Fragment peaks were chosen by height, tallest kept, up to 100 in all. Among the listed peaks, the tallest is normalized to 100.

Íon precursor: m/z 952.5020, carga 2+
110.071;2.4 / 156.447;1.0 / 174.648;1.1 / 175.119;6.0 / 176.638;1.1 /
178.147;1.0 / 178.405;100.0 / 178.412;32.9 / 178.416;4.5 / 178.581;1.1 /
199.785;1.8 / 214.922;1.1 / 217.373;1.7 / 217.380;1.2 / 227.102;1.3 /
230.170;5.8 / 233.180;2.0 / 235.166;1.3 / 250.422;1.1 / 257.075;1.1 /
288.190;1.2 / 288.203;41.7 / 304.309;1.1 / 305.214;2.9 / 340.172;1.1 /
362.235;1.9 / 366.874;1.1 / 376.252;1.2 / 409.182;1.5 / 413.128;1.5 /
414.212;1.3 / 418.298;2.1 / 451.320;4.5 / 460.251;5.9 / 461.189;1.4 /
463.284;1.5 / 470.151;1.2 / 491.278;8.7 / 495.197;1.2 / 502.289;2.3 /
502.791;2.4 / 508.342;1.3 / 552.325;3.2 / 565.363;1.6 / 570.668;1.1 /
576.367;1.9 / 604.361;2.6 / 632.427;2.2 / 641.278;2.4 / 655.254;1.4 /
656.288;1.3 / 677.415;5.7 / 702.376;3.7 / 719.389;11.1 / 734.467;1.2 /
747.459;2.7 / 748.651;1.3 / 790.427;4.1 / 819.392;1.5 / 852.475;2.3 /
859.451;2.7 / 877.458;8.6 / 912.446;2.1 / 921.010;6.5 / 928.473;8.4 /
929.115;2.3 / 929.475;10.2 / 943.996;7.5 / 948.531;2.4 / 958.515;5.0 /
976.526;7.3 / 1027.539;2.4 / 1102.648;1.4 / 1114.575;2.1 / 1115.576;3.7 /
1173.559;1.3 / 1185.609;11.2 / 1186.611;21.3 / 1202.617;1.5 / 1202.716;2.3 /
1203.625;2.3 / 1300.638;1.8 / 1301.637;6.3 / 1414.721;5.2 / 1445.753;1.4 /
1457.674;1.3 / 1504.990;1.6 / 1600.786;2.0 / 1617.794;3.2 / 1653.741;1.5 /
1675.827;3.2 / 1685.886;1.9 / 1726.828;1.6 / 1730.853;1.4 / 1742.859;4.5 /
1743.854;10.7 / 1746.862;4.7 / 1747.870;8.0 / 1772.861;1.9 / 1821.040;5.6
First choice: [TMTpro]-GEIDASVPELEGDLR
ID confidence: high
PTMs: a TMTpro tag on the N-terminus
Calculated mass: 1902.9859 Da
Bonds covered: 11 of 14
Protein's organism: Homo sapiens
Measured neutral mass: 1902.989 Da
Residues the ladder does not order: P8-E9, L10-E11, G12-D13
Peaks accounted for:
- y2, 288.203
- y11, 1185.609
- b4, 719.389
- b2, 491.278
- b6, 877.458
- y8, 928.473
- b7, 976.526
- y1, 175.119
- y4, 460.251
- b7-H2O, 958.515
- b5, 790.427
- y6, 702.376
- tag ion, 305.214
- b6-H2O, 859.451
- b3, 604.361
- a7, 948.531
- y9, 1027.539
- internal PELEGD, 641.278
- y10, 1114.575
- b1, 362.235
- a3, 576.367
- y12, 1300.638
- b9, 1202.617
- a2, 463.284

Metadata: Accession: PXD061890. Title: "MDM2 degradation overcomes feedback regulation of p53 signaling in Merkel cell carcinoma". In terms of species, the sample is from Homo sapiens. The peptides result from digestion with trypsin. Fragmentation: HCD; instrument: Orbitrap Fusion Lumos.